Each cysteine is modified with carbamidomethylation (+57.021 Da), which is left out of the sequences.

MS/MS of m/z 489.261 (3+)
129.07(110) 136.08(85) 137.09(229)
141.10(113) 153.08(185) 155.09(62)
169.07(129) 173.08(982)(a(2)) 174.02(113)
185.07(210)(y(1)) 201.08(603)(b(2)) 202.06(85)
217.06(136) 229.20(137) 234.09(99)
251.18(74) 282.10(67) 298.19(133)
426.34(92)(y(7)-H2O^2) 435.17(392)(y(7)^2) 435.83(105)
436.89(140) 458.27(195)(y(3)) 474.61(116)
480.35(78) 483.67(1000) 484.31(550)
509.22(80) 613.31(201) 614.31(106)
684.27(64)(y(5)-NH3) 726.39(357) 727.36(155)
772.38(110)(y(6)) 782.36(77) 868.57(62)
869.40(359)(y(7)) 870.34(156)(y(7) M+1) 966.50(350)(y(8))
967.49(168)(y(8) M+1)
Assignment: TVAPMPPAQDHK[+8.0142]R[+10.0083] 99%
Modifications: a heavy SILAC label on K12 and a heavy SILAC label on R13 | Elemental formula: C50[13C]12H102N14[15N]6O18S | Calculated monoisotopic mass: 1464.7626 Da | Intensity explained: 43% | Bonds covered: 6 of 12 | From protein: Trifunctional purine biosynthetic protein adenosine-3 (GART, P22102) | Protein positions: 208-220 | Protein's organism: Homo sapiens | Measured neutral mass: 1464.761 Da | Stretches of unproven order: T1-V2, A3-M5, A8-D10, H11-K12

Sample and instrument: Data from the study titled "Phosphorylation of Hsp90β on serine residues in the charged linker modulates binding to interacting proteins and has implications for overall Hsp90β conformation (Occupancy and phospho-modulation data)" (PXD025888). This one is from Homo sapiens. The mass spectrometer was Orbitrap Fusion. Expect fragment mass errors of up to 0.5 m/z.